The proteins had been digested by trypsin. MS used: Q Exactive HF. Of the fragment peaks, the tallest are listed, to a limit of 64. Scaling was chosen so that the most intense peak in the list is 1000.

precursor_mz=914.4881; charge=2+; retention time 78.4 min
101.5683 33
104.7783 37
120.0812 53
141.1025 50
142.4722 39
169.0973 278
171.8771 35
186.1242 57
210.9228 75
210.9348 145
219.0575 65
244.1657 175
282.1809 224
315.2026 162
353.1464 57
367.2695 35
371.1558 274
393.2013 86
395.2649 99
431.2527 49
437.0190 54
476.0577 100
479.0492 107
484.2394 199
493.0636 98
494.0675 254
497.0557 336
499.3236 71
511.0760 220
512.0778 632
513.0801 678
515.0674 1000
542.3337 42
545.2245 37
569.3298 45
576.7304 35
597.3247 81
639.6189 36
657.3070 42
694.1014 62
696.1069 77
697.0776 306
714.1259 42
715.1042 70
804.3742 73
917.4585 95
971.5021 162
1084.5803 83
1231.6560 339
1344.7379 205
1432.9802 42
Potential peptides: {"N(+0.98)SPAIIFIDEIDAIAPK": 0.50, "N(+0.98)SPAIIFIDELDAIAPK": 0.50}
These differ only by I and L, which have the same mass.
Labelled peaks (best match):
m/z 244.1657: y2
m/z 315.2026: y3
m/z 499.3236: y5
m/z 971.5021: y9
m/z 1084.5803: y10
m/z 1231.6560: y11
m/z 1344.7379: y12
m/z 371.1558: b4
m/z 484.2394: b5
m/z 597.3247: b6
m/z 353.1464: b4-18
m/z 569.3298: a6
m/z 282.1809: PAI internal
m/z 395.2649: PAII internal
m/z 542.3337: PAIIF internal
m/z 120.0812: Imm-F